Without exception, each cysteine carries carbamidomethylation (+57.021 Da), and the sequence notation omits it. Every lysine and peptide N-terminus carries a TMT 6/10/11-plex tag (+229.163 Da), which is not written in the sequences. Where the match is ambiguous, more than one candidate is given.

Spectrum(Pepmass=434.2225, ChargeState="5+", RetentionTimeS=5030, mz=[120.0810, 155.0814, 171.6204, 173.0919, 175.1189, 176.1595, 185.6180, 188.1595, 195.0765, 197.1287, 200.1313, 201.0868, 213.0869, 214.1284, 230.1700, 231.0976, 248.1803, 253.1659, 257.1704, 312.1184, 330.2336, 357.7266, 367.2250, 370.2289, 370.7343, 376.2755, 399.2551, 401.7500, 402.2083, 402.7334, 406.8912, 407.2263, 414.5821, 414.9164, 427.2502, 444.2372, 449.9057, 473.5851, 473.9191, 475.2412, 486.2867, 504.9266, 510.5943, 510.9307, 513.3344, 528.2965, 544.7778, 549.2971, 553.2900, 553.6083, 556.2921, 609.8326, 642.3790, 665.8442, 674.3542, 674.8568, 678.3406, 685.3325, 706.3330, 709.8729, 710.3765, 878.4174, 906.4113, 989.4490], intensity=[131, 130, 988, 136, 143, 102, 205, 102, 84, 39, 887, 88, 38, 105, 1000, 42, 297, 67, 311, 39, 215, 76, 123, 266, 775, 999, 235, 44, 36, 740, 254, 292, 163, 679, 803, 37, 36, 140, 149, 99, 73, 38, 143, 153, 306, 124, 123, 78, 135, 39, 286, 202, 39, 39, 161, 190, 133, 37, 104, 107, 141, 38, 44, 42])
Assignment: M[+15.9949]GGEEAEIRFCEHK
Match confidence: 0.90
Close rivals: none in contention
Mods: oxidation on M1; Chemical formula: C86[13C]8H149N23[15N]2O29S2; Error: +7.3 ppm; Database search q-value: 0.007; Species: Homo sapiens; Precursor neutral mass: 2166.076 Da; Order taken from the database: M1-E5, F10-C11
Interpreted peaks:
- y_1, 376.2755
- y_2, 513.3344
- y_2^2+, 257.1704
- y_3, 642.3790
- y_5^2+, 475.2412
- y_6^2+, 553.2900
- y_7^2+, 609.8326
- y_7^3+, 406.8912
- y_8^2+, 674.3542
- y_8^3+, 449.9057
- y_9^2+, 709.8729
- y_9^3+, 473.5851
- y_6-17^2+, 544.7778
- y_8-17^2+, 665.8442
- b_2-64, 370.2289
- b_3-64, 427.2502
- b_4-64, 556.2921
- b_5-64, 685.3325
- F immonium, 120.0810
- intact tag, 230.1700
- y_7^3+ isotope, 407.2263
- y_9^3+ isotope, 473.9191
- y_8^2+ isotope, 674.8568
- y_9^2+ isotope, 710.3765

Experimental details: Taxonomy: Homo sapiens. The sample: material: lung tissue; clinical group: never-smoker lung adenocarcinoma without EGFR or ALK alteration; extract: tryptic peptides, high-pH reversed-phase fraction, global proteome; fraction: 3. The protease here was trypsin. The peptide ions were fragmented by HCD; the mass spectrometer was Q Exactive.